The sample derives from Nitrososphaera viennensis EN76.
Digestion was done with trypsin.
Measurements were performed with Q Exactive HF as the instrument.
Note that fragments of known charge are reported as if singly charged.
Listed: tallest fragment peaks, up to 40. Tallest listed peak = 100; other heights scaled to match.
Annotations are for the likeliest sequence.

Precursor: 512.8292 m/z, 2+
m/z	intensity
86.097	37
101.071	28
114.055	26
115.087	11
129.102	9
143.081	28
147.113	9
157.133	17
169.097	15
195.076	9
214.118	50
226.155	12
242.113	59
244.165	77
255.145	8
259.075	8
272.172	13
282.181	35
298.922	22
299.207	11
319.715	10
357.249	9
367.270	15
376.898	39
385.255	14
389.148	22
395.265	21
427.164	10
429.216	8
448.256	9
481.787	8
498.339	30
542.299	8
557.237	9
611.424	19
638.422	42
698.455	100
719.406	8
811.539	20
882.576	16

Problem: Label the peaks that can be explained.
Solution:
86.097	immonium L/I
115.087	a2
143.081	b2
214.118	b3
255.145	y2-NH3
272.172	y2
385.255	y3
498.339	y4
611.424	y5
698.455	y6
811.539	y7
882.576	y8

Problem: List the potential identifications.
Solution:
- AAAISILIPR (prob. 99%)

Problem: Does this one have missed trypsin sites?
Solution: Missed sites: 0.

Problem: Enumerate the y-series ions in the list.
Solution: y2, y3, y4, y5, y6, y7 and y8.

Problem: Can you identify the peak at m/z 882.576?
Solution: m/z 882.576: y8, the last 8 residues (AISILIPR), charge 1+.